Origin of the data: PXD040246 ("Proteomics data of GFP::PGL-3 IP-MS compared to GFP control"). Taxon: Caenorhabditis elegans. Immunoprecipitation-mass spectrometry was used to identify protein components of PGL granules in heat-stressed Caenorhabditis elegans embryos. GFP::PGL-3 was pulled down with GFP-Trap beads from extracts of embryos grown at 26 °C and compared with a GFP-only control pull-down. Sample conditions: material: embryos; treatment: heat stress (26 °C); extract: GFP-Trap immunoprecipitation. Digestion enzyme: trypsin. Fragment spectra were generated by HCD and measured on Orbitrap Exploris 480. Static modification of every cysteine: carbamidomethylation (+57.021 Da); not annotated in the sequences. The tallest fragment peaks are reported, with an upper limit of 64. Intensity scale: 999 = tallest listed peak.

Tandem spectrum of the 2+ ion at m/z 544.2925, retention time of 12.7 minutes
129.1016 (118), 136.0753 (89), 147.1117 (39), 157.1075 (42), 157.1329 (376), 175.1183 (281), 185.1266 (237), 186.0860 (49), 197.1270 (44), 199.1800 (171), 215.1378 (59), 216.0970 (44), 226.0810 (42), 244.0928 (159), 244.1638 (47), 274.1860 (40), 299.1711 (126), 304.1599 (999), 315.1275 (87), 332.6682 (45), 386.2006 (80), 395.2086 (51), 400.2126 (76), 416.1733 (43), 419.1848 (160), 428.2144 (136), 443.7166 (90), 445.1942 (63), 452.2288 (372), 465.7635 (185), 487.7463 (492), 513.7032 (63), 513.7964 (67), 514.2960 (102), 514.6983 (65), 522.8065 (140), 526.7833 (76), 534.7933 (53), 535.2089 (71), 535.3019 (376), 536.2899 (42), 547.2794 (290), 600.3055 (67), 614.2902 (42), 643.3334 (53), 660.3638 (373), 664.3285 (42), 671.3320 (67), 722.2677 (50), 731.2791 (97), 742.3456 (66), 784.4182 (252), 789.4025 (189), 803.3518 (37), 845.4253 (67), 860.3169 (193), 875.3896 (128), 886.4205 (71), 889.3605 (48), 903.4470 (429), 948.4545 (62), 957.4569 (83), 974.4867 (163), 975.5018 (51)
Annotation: 157.1075 [y(1)-H2O+], 157.1329 [a(2)+], 175.1183 [y(1)+], 185.1266 [b(2)+], 186.0860 [internal AN], 216.0970 [internal NE-CO], 226.0810 [internal NE-H2O], 244.0928 [internal NE], 299.1711 [b(3)+], 304.1599 [y(2)+], 315.1275 [internal ANE], 386.2006 [y(6)-H2O++], 395.2086 [y(6)++], 419.1848 [y(3)+], 428.2144 [b(4)+], 443.7166 [y(7)-NH3++], 452.2288 [y(7)++], 487.7463 [y(8)++], 547.2794 [y(4)+], 643.3334 [y(5)-NH3+], 660.3638 [y(5)+], 784.4182 [b(7)+], 789.4025 [y(6)+], 886.4205 [y(7)-NH3+], 903.4470 [y(7)+], 957.4569 [y(8)-NH3+], 974.4867 [y(8)+]
Peptide call: LANELKDER (confidence 0.99)
Modified residues: none; Molecular formula: C45H78N14O17; Precursor error: +3.2 ppm; Bonds covered: 8 of 8